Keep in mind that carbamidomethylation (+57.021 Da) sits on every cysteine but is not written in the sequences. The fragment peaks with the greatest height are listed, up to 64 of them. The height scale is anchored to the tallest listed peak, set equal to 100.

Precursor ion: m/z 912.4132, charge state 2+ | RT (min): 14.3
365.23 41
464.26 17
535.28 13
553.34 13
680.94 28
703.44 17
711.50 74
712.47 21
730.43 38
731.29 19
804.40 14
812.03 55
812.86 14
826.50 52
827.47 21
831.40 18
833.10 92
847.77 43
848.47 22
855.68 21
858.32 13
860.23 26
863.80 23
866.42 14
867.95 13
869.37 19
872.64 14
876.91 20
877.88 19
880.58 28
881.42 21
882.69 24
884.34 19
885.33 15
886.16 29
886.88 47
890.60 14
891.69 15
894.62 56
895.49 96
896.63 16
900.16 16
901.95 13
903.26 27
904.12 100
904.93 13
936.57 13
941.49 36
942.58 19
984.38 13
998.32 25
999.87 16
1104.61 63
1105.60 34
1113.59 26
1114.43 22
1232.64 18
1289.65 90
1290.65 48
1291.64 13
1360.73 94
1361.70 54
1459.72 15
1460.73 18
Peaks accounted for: b3 at 365.23 | b4 at 464.26 | b5 at 535.28 | y4 at 553.34 | y12 2+ at 680.94 | b7-NH3 at 703.44 | y6 at 711.50 | y6 isotope at 712.47 | y13 2+ at 730.43 | y14 2+ at 812.03 | y7 at 826.50 | y7 isotope at 827.47 | y15 2+ at 855.68 | b8-NH3 at 866.42 | y8 at 941.49 | y8 isotope at 942.58 | y9 at 1104.61 | y9 isotope at 1105.60 | b10 at 1113.59 | b10 isotope at 1114.43 | y10 at 1232.64 | y11 at 1289.65 | y11 isotope at 1290.65 | y12 at 1360.73 | y12 isotope at 1361.70 | y13 at 1459.72
Call: NSYVAGQYDDSASYKR
How sure: 0.99
Not ruled out: n/a
Mods: none | Share of listed intensity explained: 48% | Bonds covered: 11 of 15 | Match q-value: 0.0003

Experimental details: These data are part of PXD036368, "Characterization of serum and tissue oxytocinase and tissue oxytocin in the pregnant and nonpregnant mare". Species: Equus caballus. The proteins underwent trypsin digestion. Data were collected on Orbitrap Fusion. Expect fragment mass errors of up to 0.5 m/z.